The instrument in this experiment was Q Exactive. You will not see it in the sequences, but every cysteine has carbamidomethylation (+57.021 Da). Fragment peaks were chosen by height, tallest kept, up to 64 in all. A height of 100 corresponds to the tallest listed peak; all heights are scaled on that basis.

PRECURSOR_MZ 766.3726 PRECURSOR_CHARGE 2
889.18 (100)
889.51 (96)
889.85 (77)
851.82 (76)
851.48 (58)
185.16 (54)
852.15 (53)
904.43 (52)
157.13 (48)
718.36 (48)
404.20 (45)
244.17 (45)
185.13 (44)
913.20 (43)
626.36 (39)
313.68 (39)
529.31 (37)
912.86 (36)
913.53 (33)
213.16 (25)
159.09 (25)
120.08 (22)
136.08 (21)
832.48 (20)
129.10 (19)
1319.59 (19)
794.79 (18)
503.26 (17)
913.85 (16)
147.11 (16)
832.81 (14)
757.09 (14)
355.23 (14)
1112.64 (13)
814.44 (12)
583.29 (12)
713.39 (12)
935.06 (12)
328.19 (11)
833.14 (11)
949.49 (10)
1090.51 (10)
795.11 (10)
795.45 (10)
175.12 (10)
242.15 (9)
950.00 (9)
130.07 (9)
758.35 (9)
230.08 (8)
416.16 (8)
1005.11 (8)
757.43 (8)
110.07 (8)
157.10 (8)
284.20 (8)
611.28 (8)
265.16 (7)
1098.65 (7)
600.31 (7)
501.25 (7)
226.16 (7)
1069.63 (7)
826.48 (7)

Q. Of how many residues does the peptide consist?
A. A total of 12 residues.

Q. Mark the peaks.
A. y1 +K (147.11) | y2 +P (244.17) | y3 +C (404.20) | y4 +V (503.26) | y6 +SQ (718.36) | y7 +W (904.43) | y8 +W (1090.51) | y10 +DN (1319.59) | b2 +VL (213.16) | b3 +D (328.19) | y1-18 (129.10) | y2-18 (226.16) | b5-17 (611.28) | a2 (185.16) | internal DNW (416.16) | internal WSQV (501.25) | imm(W) (159.09)

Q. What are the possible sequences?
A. VLDNWWSQVCPK (prob. 99%)